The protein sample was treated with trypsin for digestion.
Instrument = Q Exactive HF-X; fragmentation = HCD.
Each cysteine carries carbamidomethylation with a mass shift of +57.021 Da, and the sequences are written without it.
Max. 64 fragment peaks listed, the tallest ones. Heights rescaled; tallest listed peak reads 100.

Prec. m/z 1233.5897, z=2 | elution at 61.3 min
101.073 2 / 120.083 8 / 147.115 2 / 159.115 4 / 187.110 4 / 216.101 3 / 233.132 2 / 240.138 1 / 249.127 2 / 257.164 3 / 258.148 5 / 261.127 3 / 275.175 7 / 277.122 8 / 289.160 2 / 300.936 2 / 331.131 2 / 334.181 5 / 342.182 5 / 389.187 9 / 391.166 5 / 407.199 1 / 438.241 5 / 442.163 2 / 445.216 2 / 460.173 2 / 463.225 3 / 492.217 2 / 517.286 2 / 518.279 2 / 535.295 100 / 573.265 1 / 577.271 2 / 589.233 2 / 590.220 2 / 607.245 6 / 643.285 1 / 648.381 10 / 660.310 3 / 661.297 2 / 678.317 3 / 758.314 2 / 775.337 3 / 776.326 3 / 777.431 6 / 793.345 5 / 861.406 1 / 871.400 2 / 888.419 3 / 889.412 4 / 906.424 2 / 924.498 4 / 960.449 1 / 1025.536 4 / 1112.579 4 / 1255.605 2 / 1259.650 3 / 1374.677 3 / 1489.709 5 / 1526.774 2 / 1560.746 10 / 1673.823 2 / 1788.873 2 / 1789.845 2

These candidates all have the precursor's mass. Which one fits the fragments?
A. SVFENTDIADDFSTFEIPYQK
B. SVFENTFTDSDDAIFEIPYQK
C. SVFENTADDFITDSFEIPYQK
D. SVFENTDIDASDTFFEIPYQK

A
Tally of matched b and y ions: 19 for A, 11 for B, 11 for C and 16 for D.

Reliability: high, 99%
Labelled peaks:
- y_4, 535.295
- y_5, 648.381
- y_13, 1560.746
- int(PYQ), 389.187
- imm F, 120.083
- int(FE), 277.122
- y_2, 275.175
- y_6, 777.431
- y_2-NH3, 258.148
- y_12, 1489.709
- b_3, 334.181
- int(FEN), 391.166
- b_7, 793.345
- y_3, 438.241
- y_9, 1112.579
- b_2, 187.110
- y_8, 1025.536
- b_8-NH3, 889.412
- y_7, 924.498
- a_2, 159.115
- b_7-H2O, 775.337
- b_4, 463.225
- b_7-NH3, 776.326
- int(NT), 216.101
- b_6, 678.317
- y_11, 1374.677
- y_2-H2O, 257.164
- int(PY), 261.127
- y_10, 1259.650
- b_8-H2O, 888.419
- b_6-H2O, 660.310
- b_6-NH3, 661.297
- y_14, 1673.823
- imm Q, 101.073
- int(NTD), 331.131
- y_4-H2O, 517.286
- int(FENT), 492.217
- int(TF), 249.127
- int(ENTD), 460.173
- y_1, 147.115
- b_5, 577.271
- b_4-H2O, 445.216
- y_15, 1788.873
- int(PY-CO), 233.132
- b_9-NH3, 960.449